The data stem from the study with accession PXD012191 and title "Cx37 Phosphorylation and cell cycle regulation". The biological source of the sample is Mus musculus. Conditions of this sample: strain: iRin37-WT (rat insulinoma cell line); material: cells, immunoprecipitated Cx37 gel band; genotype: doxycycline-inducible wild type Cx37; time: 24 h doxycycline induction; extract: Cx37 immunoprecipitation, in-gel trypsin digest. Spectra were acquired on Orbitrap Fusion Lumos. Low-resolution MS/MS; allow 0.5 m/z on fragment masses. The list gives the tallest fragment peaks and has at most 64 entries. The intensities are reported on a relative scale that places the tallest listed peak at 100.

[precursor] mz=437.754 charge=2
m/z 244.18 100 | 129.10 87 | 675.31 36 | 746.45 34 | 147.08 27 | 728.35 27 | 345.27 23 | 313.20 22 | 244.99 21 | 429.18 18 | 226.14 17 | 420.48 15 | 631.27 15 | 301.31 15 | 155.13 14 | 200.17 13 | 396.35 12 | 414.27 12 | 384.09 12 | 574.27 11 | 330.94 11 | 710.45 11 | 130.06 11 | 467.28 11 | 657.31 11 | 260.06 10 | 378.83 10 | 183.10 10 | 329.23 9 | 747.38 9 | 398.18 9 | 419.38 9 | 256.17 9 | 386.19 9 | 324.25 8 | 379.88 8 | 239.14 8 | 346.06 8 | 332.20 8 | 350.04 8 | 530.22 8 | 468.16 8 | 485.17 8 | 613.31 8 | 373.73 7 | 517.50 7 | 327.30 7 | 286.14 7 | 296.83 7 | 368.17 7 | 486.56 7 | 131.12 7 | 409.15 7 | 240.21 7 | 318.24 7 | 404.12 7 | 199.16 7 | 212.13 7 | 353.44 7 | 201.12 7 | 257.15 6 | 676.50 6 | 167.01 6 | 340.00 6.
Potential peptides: none found
Precursor neutral mass: 873.493 Da